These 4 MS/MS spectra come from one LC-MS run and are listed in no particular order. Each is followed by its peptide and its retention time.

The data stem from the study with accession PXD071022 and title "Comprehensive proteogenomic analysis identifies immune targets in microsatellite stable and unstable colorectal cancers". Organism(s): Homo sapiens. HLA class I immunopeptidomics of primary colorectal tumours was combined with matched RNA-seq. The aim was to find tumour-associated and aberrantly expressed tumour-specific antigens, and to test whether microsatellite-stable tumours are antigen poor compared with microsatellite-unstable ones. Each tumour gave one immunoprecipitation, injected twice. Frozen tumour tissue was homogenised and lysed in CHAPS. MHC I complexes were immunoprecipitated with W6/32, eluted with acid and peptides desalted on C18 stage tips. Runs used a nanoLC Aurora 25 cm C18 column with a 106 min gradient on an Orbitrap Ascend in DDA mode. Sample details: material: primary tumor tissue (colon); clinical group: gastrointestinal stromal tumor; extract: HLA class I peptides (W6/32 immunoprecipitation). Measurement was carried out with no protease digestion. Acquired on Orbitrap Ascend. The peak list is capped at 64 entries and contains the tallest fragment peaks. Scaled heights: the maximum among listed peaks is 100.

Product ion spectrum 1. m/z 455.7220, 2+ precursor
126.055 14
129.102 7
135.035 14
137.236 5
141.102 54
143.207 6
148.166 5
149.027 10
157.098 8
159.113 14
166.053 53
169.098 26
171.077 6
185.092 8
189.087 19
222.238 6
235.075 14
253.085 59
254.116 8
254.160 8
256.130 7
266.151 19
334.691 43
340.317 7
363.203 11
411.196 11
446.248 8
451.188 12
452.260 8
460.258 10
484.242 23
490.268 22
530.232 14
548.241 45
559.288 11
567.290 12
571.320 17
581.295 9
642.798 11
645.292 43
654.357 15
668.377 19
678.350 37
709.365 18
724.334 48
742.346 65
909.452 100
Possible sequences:
1. APPPPPTSM(ox), probability 99%
Assigned peaks:
a(2) 141.102
y(1) 166.053
b(2) 169.098
y(2)-CH4SO 189.087
y(2)-H2O 235.075
y(2) 253.085
b(3) 266.151
b(4) 363.203
y(4) 451.188
b(5) 460.258
y(5)-CH4SO 484.242
internal PPPPT 490.268
y(5)-H2O 530.232
y(5) 548.241
y(6)-CH4SO 581.295
y(6) 645.292
y(7)-CH4SO 678.350
y(7)-H2O 724.334
y(7) 742.346
RT: 21.2 min

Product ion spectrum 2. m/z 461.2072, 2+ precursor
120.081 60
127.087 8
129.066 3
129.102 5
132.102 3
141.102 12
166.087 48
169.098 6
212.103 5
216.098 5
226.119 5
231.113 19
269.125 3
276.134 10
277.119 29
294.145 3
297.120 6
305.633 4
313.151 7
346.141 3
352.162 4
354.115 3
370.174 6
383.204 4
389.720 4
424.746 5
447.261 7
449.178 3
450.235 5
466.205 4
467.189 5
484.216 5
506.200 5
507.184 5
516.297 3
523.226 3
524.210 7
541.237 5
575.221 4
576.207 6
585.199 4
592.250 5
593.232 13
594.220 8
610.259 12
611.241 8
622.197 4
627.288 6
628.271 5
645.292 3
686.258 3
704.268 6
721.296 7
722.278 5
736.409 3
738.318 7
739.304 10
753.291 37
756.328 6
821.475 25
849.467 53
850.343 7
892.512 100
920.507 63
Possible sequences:
1. GPNTNGSQF, probability 99%
Assigned peaks:
F immonium 120.081
a(2) 127.087
y(1) 166.087
b(3) 269.125
y(2)-H2O 276.134
y(2)-NH3 277.119
y(2) 294.145
internal PNT 313.151
b(4)-H2O 352.162
b(4) 370.174
b(5)-H2O 466.205
b(5)-NH3 467.189
b(5) 484.216
b(6)-H2O 523.226
b(6)-NH3 524.210
b(6) 541.237
b(7)-H2O 610.259
b(7)-NH3 611.241
b(7) 628.271
b(8)-H2O 738.318
b(8)-NH3 739.304
b(8) 756.328
RT: 32.0 min

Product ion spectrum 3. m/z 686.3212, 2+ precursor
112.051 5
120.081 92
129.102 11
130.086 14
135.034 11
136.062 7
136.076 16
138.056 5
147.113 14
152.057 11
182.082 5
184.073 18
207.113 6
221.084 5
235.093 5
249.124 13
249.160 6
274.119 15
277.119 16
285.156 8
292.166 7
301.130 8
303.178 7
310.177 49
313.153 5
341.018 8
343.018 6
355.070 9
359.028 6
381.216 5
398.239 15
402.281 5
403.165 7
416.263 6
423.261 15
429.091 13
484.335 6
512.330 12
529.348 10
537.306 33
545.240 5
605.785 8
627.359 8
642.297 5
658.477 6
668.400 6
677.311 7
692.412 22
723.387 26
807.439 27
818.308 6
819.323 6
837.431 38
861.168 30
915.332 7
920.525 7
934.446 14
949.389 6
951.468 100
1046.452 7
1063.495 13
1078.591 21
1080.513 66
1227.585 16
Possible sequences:
1. GSFENNWNIYK, probability 99%
Assigned peaks:
F immonium 120.081
y(1)-H2O 129.102
y(1)-NH3 130.086
Y immonium 136.076
y(1) 147.113
internal FE-CO 249.124
b(3)-H2O 274.119
internal FE 277.119
y(2)-H2O 292.166
internal NW 301.130
y(2) 310.177
b(4)-H2O 403.165
y(3) 423.261
y(4) 537.306
y(9)-NH3++ 605.785
precursor-H2O++ 677.311
y(5) 723.387
b(7)-NH3 818.308
y(6) 837.431
y(7)-NH3 934.446
b(8) 949.389
y(7) 951.468
y(8)-NH3 1063.495
y(8) 1080.513
y(9) 1227.585
RT: 79.8 min

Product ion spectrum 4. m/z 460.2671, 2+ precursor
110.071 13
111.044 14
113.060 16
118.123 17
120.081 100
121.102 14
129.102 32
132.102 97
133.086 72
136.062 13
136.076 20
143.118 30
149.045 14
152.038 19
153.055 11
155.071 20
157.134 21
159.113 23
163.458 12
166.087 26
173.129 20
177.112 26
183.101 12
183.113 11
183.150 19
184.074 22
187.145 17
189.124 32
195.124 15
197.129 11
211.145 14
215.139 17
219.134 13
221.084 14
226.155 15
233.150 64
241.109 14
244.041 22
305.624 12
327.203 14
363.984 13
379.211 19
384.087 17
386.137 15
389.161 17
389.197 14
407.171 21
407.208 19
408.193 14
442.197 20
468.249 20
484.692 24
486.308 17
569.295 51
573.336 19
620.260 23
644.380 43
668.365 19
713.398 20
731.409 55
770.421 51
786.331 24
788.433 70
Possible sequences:
1. KPLFSASGL, probability 99%
Assigned peaks:
F immonium 120.081
y(1) 132.102
y(2) 189.124
b(2) 226.155
b(4) 486.308
b(5) 573.336
b(6) 644.380
b(7)-H2O 713.398
b(7) 731.409
b(8)-H2O 770.421
b(8) 788.433
RT: 77.8 min